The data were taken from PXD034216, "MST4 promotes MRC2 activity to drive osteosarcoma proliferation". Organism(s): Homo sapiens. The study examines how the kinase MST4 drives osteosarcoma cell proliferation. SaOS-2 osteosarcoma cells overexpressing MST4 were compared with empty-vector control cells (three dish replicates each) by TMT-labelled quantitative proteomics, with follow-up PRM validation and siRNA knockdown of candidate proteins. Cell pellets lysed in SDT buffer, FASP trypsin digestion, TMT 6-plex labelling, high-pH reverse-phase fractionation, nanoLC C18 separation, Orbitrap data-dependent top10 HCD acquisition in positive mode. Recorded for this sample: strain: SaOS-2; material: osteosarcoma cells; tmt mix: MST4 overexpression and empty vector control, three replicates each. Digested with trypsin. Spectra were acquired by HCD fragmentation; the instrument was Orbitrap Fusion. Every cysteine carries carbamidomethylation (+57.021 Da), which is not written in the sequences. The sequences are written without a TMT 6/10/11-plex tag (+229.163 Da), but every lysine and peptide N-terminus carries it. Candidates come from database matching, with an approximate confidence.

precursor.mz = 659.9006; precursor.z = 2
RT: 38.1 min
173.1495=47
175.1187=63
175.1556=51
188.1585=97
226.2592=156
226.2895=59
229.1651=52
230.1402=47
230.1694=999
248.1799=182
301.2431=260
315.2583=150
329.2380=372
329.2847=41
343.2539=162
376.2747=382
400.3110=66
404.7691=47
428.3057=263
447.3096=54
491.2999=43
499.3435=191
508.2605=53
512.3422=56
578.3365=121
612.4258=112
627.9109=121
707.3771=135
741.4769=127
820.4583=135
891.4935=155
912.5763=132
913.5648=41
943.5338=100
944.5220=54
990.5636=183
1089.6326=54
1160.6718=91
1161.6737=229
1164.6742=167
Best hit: VVALESDK
ID confidence: confident
Close rivals: none close
Chemical formula: C53[13C]8H105N11[15N]2O18; Mass error: -3.3 ppm; Intensity explained: 62%; Bond coverage: 7 of 7; Source protein: Dimethyladenosine transferase 2, mitochondrial (TFB2M, Q9H5Q4); Measured neutral mass: 1317.787 Da
Fragment ions:
y1	376.2747
y2	491.2999
y3	578.3365
y4	707.3771
y5	820.4583
y6	891.4935
y7	990.5636
b1	329.2380
b2	428.3057
b3	499.3435
b4	612.4258
b5	741.4769
b7	943.5338
a1	301.2431
a2	400.3110
whole tag	230.1694